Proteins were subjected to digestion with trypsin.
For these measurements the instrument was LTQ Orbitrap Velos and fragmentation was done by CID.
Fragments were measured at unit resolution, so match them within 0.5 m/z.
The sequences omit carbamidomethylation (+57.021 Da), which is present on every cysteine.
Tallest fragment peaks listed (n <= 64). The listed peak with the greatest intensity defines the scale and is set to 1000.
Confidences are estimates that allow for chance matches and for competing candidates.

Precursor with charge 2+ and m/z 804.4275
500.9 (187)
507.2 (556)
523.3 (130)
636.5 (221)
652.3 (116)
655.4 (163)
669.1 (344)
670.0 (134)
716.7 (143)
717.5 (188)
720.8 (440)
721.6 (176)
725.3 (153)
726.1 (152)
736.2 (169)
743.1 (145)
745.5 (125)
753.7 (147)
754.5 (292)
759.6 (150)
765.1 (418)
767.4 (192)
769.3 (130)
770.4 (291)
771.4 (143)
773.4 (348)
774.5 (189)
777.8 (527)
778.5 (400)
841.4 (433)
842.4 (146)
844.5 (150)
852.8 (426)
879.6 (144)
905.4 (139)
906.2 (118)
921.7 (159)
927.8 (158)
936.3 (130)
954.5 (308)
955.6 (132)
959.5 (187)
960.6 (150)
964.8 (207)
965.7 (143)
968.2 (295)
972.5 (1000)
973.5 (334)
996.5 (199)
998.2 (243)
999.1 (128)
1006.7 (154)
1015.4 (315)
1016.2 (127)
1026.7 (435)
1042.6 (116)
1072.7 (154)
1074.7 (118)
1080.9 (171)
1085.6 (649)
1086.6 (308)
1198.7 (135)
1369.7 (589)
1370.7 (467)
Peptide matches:
- THGNLIMATFYALR [high, 90%]
PTMs: none; Calculated mass: 1606.8290 Da; Explained intensity: 32%; Bond coverage: 7 of 13; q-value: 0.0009; Precursor neutral mass: 1606.840 Da
Peaks accounted for: 770.4: y6, 841.4: y7, 972.5: y8, 1085.6: y9, 1198.7: y10, 1369.7: y12, 523.3: b5, 636.5: b6, 767.4: b7, 717.5: b13^2+, 652.3: y5-NH3, 771.4: y6 isotope, 842.4: y7 isotope, 973.5: y8 isotope, 1370.7: y12 isotope